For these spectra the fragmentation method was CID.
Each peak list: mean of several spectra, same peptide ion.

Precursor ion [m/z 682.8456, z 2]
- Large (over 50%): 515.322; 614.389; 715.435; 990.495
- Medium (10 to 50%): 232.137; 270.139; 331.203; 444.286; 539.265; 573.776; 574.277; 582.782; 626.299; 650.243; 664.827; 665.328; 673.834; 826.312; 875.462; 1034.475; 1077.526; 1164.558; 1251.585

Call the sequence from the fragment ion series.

The precursor sits at m/z 682.8456 with charge 2+, so the neutral mass is 1363.677 Da.

Reading the y ions from the C-terminus, with water plus a proton (19.018) as the start:
y2 232.137: +213.119 = a gap that may be G + R, or N + V (this step gives no order)
y3 331.203: +99.066 = V
y4 444.286: +113.083 = L/I
y5 515.322: +71.036 = A
y6 614.389: +99.067 = V
y7 715.435: +101.046 = T
y 875.462: +160.027 = a gap that may be C + G (this step gives no order)
y 990.495: +115.033 = perhaps D
y 1077.526: +87.031 = S
y 1164.558: +87.032 = S
y 1251.585: +87.027 = S
The last y ion falls 113.10 short of MH+, which corresponds to L/I

b series, N-terminal residue first, counted from a proton (1.007):
b 650.243: +649.236 = an unresolved gap
b 1034.475: +384.232 = an unresolved gap
Last b -> MH+ - H2O (whole peptide): 312.20 = perhaps R + R

The steps fix LSSS[gap 115.033][gap 160.027]TVALV[gap 213.119], where a mass stands for residues that they leave open. Read L as L or I.

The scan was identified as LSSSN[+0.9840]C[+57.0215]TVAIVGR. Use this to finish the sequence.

Gap 115.033 -> N[+0.9840] (115.027)
Gap 160.027 -> C[+57.0215] (160.031)
Gap 213.119 -> GR (213.123)
Whole peptide: calculated 1363.677 Da, measured 1363.677.

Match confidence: almost certain
Peaks accounted for:
232.137	y2
270.139	b3-H2O
331.203	y3
444.286	y4
515.322	y5
539.265	y10^2
573.776	y11-H2O^2
574.277	y11-NH3^2
582.782	y11^2
614.389	y6
626.299	y12^2
650.243	b6
673.834	precursor-H2O^2
715.435	y7
875.462	y8
990.495	y9
1034.475	b10
1077.526	y10
1164.558	y11
1251.585	y12